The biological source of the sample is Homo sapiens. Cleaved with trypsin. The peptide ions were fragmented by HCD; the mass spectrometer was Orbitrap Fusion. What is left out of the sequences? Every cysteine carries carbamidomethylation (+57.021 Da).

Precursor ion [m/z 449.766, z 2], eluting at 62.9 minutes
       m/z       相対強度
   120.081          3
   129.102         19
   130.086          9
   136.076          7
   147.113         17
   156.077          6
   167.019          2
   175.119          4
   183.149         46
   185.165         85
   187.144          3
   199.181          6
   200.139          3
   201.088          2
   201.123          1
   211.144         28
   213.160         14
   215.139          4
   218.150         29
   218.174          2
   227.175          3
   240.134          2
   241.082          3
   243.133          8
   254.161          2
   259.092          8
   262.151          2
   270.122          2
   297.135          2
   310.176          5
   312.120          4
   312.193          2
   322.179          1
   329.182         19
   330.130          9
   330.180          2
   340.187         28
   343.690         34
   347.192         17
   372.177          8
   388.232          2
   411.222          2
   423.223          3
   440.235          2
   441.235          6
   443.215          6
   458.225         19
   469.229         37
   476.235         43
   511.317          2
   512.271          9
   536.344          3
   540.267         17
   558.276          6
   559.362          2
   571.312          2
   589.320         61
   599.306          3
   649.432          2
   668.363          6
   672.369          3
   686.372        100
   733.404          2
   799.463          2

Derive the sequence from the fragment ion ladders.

Precursor: m/z 449.766; charge: 2+; neutral mass: 897.517 Da.

y ions read from the C-terminal end; the starting point is water plus a proton (19.018):
y1 147.113: +128.095 = K
y2 218.150: +71.037 = A
y3 347.192: +129.042 = E
y4 476.235: +129.043 = E
y5 589.320: +113.085 = L/I
y6 686.372: +97.052 = P
y7 799.463: +113.091 = L/I
The gap from the last y ion to the whole peptide (MH+) is 99.06, which corresponds to V

The peptide in the match is VLPLEEAK, at 897.517 Da by calculation. These steps cannot tell L from I.

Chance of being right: 0.99
Interpreted peaks:
m/z 147.11: y1
m/z 218.15: y2
m/z 347.19: y3
m/z 476.24: y4
m/z 589.32: y5
m/z 686.37: y6
m/z 343.69: y6^2
m/z 799.46: y7
m/z 213.16: b2
m/z 129.10: y1-H2O
m/z 130.09: y1-NH3
m/z 200.14: y2-H2O
m/z 201.12: y2-NH3
m/z 329.18: y3-H2O
m/z 458.23: y4-H2O
m/z 571.31: y5-H2O
m/z 668.36: y6-H2O
m/z 185.17: a2
m/z 183.15: internal LP-CO
m/z 201.09: internal EA
m/z 211.14: internal LP
m/z 215.14: internal LE-CO
m/z 241.08: internal EE-H2O
m/z 243.13: internal LE
m/z 259.09: internal EE
m/z 312.12: internal EEA-H2O
m/z 322.18: internal PLE-H2O
m/z 330.13: internal EEA
m/z 340.19: internal PLE
m/z 372.18: internal LEE
m/z 443.22: internal LEEA
m/z 469.23: internal PLEE
m/z 540.27: internal PLEEA